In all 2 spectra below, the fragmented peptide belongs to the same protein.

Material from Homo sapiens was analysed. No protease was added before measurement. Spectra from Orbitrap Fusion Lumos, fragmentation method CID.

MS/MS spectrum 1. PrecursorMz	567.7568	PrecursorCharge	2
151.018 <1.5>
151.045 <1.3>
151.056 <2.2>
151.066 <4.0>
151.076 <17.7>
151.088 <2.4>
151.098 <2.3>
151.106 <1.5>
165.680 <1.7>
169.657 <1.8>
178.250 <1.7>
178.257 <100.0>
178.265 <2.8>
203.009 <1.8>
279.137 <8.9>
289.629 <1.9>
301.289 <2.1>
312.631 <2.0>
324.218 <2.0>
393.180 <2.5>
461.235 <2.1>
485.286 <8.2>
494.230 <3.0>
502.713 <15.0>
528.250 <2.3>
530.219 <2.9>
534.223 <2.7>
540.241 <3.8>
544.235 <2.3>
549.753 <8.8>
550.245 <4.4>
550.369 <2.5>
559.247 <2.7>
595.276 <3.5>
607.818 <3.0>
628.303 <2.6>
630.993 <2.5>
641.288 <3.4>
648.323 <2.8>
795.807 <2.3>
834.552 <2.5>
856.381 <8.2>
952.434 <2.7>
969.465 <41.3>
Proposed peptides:
- DSHSLTTNIM[Oxidation] (confidence 0.99)
Marked peaks:
151.018 <1.5> "?"
151.045 <1.3> "?"
151.056 <2.2> "?"
151.066 <4.0> "?"
151.076 <17.7> "?"
151.088 <2.4> "?"
151.098 <2.3> "?"
151.106 <1.5> "?"
165.680 <1.7> "?"
169.657 <1.8> "?"
178.250 <1.7> "?"
178.257 <100.0> "?"
178.265 <2.8> "?"
203.009 <1.8> "?"
279.137 <8.9> "y2"
289.629 <1.9> "?"
301.289 <2.1> "?"
312.631 <2.0> "?"
324.218 <2.0> "?"
393.180 <2.5> "y3"
461.235 <2.1> "?"
485.286 <8.2> "?"
494.230 <3.0> "y4"
502.713 <15.0> "?"
528.250 <2.3> "?"
530.219 <2.9> "?"
534.223 <2.7> "?"
540.241 <3.8> "b5"
544.235 <2.3> "?"
549.753 <8.8> "?"
550.245 <4.4> "?"
550.369 <2.5> "?"
559.247 <2.7> "precursor-17^2"
595.276 <3.5> "y5"
607.818 <3.0> "?"
628.303 <2.6> "?"
630.993 <2.5> "?"
641.288 <3.4> "b6"
648.323 <2.8> "?"
795.807 <2.3> "?"
834.552 <2.5> "?"
856.381 <8.2> "b8"
952.434 <2.7> "b9-17"
969.465 <41.3> "b9"

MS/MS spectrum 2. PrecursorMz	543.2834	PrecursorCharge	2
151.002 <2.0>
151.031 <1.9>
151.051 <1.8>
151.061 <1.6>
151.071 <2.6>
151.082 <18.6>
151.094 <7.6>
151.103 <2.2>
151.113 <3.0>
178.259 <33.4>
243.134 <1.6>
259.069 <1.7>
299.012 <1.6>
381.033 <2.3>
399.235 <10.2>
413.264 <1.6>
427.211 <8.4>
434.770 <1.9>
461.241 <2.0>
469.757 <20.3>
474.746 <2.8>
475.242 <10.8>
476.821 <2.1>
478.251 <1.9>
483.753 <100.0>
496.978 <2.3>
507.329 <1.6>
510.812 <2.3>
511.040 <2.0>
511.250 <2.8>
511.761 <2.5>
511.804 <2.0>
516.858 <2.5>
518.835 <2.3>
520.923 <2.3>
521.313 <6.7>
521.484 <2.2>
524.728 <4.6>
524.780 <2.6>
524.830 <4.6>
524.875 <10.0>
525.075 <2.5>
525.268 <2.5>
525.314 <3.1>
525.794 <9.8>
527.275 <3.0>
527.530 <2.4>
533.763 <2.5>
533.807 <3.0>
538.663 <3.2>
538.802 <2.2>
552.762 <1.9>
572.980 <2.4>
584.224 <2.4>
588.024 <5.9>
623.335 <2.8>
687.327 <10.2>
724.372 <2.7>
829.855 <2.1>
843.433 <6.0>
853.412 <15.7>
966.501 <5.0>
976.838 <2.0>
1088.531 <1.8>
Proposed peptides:
- LERPGGNEIT (confidence 0.98)
Marked peaks:
151.002 <2.0> "?"
151.031 <1.9> "?"
151.051 <1.8> "?"
151.061 <1.6> "?"
151.071 <2.6> "?"
151.082 <18.6> "?"
151.094 <7.6> "?"
151.103 <2.2> "?"
151.113 <3.0> "?"
178.259 <33.4> "?"
243.134 <1.6> "b2"
259.069 <1.7> "?"
299.012 <1.6> "?"
381.033 <2.3> "?"
399.235 <10.2> "b3"
413.264 <1.6> "?"
427.211 <8.4> "b8^2"
434.770 <1.9> "?"
461.241 <2.0> "?"
469.757 <20.3> "?"
474.746 <2.8> "b9-18^2"
475.242 <10.8> "b9-17^2"
476.821 <2.1> "?"
478.251 <1.9> "?"
483.753 <100.0> "b9^2"
496.978 <2.3> "?"
507.329 <1.6> "?"
510.812 <2.3> "?"
511.040 <2.0> "?"
511.250 <2.8> "?"
511.761 <2.5> "?"
511.804 <2.0> "?"
516.858 <2.5> "?"
518.835 <2.3> "?"
520.923 <2.3> "?"
521.313 <6.7> "?"
521.484 <2.2> "?"
524.728 <4.6> "?"
524.780 <2.6> "?"
524.830 <4.6> "?"
524.875 <10.0> "?"
525.075 <2.5> "?"
525.268 <2.5> "?"
525.314 <3.1> "?"
525.794 <9.8> "?"
527.275 <3.0> "?"
527.530 <2.4> "?"
533.763 <2.5> "?"
533.807 <3.0> "?"
538.663 <3.2> "?"
538.802 <2.2> "?"
552.762 <1.9> "?"
572.980 <2.4> "?"
584.224 <2.4> "?"
588.024 <5.9> "?"
623.335 <2.8> "?"
687.327 <10.2> "y7"
724.372 <2.7> "b7"
829.855 <2.1> "?"
843.433 <6.0> "y8"
853.412 <15.7> "b8"
966.501 <5.0> "b9"
976.838 <2.0> "?"
1088.531 <1.8> "?"

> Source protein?
Fibrinogen alpha chain (FGA, P02671).

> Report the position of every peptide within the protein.
DSHSLTTNIM (101-110), LERPGGNEIT (261-270).

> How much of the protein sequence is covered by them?
They account for 20 of the protein's 866 residues (2%).